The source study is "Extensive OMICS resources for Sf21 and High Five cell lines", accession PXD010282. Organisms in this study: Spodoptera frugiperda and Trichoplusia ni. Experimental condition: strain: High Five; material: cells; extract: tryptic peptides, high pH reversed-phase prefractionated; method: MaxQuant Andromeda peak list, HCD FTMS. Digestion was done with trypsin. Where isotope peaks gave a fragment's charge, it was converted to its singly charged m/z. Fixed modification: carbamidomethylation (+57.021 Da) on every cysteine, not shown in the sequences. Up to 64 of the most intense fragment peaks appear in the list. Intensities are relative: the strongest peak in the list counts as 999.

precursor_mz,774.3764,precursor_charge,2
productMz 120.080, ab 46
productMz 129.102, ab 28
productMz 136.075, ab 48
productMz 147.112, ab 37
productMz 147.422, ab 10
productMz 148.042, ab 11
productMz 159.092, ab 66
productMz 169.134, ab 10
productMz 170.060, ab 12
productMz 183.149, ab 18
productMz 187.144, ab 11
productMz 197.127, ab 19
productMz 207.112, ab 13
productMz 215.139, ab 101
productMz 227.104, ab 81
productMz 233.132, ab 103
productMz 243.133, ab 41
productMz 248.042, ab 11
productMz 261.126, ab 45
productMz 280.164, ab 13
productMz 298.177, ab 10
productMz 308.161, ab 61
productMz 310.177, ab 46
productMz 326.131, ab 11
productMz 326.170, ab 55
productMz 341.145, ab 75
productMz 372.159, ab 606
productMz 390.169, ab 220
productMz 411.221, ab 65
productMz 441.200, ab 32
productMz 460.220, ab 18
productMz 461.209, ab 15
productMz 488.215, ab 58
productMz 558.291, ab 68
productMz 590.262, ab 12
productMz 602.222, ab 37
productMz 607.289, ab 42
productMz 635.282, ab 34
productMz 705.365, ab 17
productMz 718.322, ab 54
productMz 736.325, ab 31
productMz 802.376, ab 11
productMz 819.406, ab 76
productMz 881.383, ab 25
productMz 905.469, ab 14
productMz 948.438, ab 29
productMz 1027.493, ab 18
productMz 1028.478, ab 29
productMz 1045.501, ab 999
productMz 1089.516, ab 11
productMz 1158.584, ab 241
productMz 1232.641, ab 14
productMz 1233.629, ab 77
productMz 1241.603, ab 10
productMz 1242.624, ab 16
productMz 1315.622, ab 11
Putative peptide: ELM[+15.9949]LPENFFTYK, 0.99
Molecular formula: C73H106N14O21S
Intensity explained: 83%
Measured neutral mass: 1546.738 Da
Residues the ladder does not order: E1-L2
Matched peaks:
productMz 120.080, ab 46, ann F immonium
productMz 129.102, ab 28, ann y1-18
productMz 136.075, ab 48, ann Y immonium
productMz 147.112, ab 37, ann y1
productMz 147.422, ab 10, ann ?
productMz 148.042, ab 11, ann ?
productMz 159.092, ab 66, ann ?
productMz 169.134, ab 10, ann ?
productMz 170.060, ab 12, ann ?
productMz 183.149, ab 18, ann ?
productMz 187.144, ab 11, ann ?
productMz 197.127, ab 19, ann ?
productMz 207.112, ab 13, ann ?
productMz 215.139, ab 101, ann a2
productMz 227.104, ab 81, ann internal PE
productMz 233.132, ab 103, ann internal LM[+15.9949]-28
productMz 243.133, ab 41, ann b2
productMz 248.042, ab 11, ann ?
productMz 261.126, ab 45, ann internal LM[+15.9949]
productMz 280.164, ab 13, ann ?
productMz 298.177, ab 10, ann ?
productMz 308.161, ab 61, ann ?
productMz 310.177, ab 46, ann y2
productMz 326.131, ab 11, ann ?
productMz 326.170, ab 55, ann b3-64
productMz 341.145, ab 75, ann internal PEN
productMz 372.159, ab 606, ann b3-18
productMz 390.169, ab 220, ann b3
productMz 411.221, ab 65, ann y3
productMz 441.200, ab 32, ann ?
productMz 460.220, ab 18, ann ?
productMz 461.209, ab 15, ann ?
productMz 488.215, ab 58, ann internal PENF
productMz 558.291, ab 68, ann y4
productMz 590.262, ab 12, ann ?
productMz 602.222, ab 37, ann ?
productMz 607.289, ab 42, ann ?
productMz 635.282, ab 34, ann internal PENFF
productMz 705.365, ab 17, ann y5
productMz 718.322, ab 54, ann ?
productMz 736.325, ab 31, ann internal PENFFT
productMz 802.376, ab 11, ann y6-17
productMz 819.406, ab 76, ann y6
productMz 881.383, ab 25, ann ?
productMz 905.469, ab 14, ann ?
productMz 948.438, ab 29, ann y7
productMz 1027.493, ab 18, ann y8-18
productMz 1028.478, ab 29, ann y8-17
productMz 1045.501, ab 999, ann y8
productMz 1089.516, ab 11, ann ?
productMz 1158.584, ab 241, ann y9
productMz 1232.641, ab 14, ann ?
productMz 1233.629, ab 77, ann ?
productMz 1241.603, ab 10, ann ?
productMz 1242.624, ab 16, ann ?
productMz 1315.622, ab 11, ann ?